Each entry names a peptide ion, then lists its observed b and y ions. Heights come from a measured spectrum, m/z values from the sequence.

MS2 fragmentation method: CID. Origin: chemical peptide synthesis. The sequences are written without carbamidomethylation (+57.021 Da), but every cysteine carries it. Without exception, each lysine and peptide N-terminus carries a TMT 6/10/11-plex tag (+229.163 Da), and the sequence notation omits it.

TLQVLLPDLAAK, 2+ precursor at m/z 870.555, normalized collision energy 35
331.218 <60> b1
376.276 <100> y1
444.302 <90> b2
447.313 <80> y2
518.350 <60> y3
572.361 <300> b3
631.434 <380> y4
671.429 <350> b4
746.461 <50> y5
784.513 <589> b5
843.514 <999> y6
897.597 <699> b6
956.598 <250> y7
1069.682 <290> y8
1109.677 <170> b8
1168.750 <130> y9
1222.761 <40> b9
1293.798 <50> b10
1296.809 <80> y10
1364.835 <40> b11
1409.893 <50> y11

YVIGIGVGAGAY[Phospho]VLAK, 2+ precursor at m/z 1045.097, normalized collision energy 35
376.276 <509> y1
393.234 <330> b1
447.313 <220> y2
492.302 <549> b2
551.299 <20> y8++
560.397 <220> y3
579.810 <20> y9++
605.386 <659> b3
629.344 <30> y10++
657.855 <100> y11++
659.465 <170> y4
662.407 <789> b4
714.397 <40> y12++
742.907 <50> y13++
775.492 <899> b5
799.449 <170> y14++
832.513 <649> b6
848.984 <80> y15++
902.495 <170> y5
931.581 <919> b7
973.532 <230> y6
988.603 <849> b8
1030.554 <480> y7
1059.640 <340> b9
1101.591 <599> y8
1116.661 <190> b10
1158.612 <929> y9
1187.699 <200> b11
1257.681 <210> y10
1314.702 <999> y11
1427.786 <180> y12
1430.728 <130> b12
1484.807 <629> y13
1529.797 <140> b13
1597.892 <300> y14
1642.881 <140> b14
1696.960 <140> y15
1713.918 <260> b15

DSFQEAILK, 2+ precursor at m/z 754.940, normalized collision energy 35
345.197 <410> b1
376.276 <819> y1
401.765 <10> y5++
432.229 <230> b2
489.360 <929> y2
539.329 <20> y7++
579.298 <320> b3
582.845 <40> y8++
602.444 <460> y3
673.481 <889> y4
707.356 <549> b4
802.524 <440> y5
836.399 <879> b5
907.436 <909> b6
930.582 <320> y6
1020.520 <999> b7
1077.651 <260> y7
1133.604 <599> b8
1164.683 <480> y8

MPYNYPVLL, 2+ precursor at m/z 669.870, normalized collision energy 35
245.186 <40> y2
361.211 <20> b1
441.307 <150> y4
604.370 <999> y5
621.327 <10> b3
735.370 <30> b4
898.433 <280> b5
978.529 <20> y8
1094.554 <180> b7
1207.638 <10> b8

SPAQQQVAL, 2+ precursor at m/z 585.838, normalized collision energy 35
203.139 <28> y2
302.207 <42> y3
317.202 <99> b1
430.266 <42> y4
485.292 <999> b3
558.325 <84> y5
613.351 <56> b4
686.383 <28> y6
741.409 <42> b5
854.473 <84> y8
869.468 <84> b6
968.536 <84> b7

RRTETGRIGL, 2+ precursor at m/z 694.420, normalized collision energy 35
386.271 <300> b1
501.788 <200> y9++
515.330 <300> y5
542.372 <200> b2
543.820 <300> b7++
600.362 <200> b8++
616.378 <999> y6
628.873 <999> b9++
643.420 <200> b3
745.420 <100> y7
772.463 <100> b4
846.468 <300> y8
873.510 <100> b5
1002.569 <200> y9

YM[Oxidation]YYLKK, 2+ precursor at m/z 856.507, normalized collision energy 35
376.276 <859> y1
393.234 <549> b1
505.344 <110> y4++
540.269 <380> b2
586.876 <150> y5++
660.393 <330> y6++
668.872 <659> b6++
703.332 <290> b3
733.534 <999> y2
846.618 <519> y3
866.396 <130> b4
979.480 <470> b5
1009.681 <659> y4
1172.744 <799> y5
1319.780 <589> y6
1336.738 <679> b6